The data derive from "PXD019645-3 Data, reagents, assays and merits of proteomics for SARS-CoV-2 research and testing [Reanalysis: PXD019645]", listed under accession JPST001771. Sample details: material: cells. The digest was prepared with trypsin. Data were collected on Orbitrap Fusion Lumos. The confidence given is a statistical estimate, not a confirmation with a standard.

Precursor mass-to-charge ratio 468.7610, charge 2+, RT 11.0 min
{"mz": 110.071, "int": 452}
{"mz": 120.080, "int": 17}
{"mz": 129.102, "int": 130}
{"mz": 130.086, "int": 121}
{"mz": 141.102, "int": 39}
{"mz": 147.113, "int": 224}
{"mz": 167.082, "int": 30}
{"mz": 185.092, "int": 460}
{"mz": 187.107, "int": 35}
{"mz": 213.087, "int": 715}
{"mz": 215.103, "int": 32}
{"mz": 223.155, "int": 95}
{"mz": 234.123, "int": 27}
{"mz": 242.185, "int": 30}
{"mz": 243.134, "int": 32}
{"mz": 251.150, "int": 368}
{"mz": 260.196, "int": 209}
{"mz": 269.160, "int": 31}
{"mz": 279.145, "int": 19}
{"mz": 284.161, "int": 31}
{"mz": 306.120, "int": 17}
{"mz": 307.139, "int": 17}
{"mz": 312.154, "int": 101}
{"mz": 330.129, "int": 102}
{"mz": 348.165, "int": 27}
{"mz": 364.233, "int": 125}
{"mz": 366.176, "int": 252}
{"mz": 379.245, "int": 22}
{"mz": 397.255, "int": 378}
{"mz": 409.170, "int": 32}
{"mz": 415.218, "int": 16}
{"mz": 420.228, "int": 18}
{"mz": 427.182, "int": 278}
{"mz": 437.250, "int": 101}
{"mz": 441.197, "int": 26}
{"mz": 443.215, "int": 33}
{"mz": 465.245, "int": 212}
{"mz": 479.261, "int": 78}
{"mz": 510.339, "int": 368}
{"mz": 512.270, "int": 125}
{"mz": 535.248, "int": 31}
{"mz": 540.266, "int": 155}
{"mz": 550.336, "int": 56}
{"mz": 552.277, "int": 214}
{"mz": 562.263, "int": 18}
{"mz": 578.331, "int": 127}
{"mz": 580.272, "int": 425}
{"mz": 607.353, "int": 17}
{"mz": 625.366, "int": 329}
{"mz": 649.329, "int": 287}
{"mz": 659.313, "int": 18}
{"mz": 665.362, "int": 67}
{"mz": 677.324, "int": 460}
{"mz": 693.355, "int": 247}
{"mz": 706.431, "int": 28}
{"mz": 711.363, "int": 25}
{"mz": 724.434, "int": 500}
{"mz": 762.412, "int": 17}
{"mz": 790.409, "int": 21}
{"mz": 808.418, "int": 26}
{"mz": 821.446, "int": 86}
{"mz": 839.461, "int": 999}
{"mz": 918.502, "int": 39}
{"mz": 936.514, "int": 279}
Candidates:
1. [Gln->pyro-Glu]-QLSEVHLK (tentative, 55%)
2. [Gln->pyro-Glu]-QLESVHLK (speculative, 20%)
3. something else (speculative, 25%)
These differ by one swap of neighbours.
Interpreted peaks, assuming the first: immonium H (110.071); y1-18 (129.102); y1-17 (130.086); y1 (147.113); y2-18 (242.185); y2 (260.196); a3 (284.161); b3 (312.154); internal EVH-18 (348.165); internal EVH (366.176); y3-18 (379.245); y3 (397.255); b4 (441.197); internal EVHL (479.261); a5 (512.270); b5 (540.266); y5-18 (607.353); y5 (625.366); a6 (649.329); b6-18 (659.313); b6 (677.324); a7 (762.412); b7 (790.409); parent (936.514)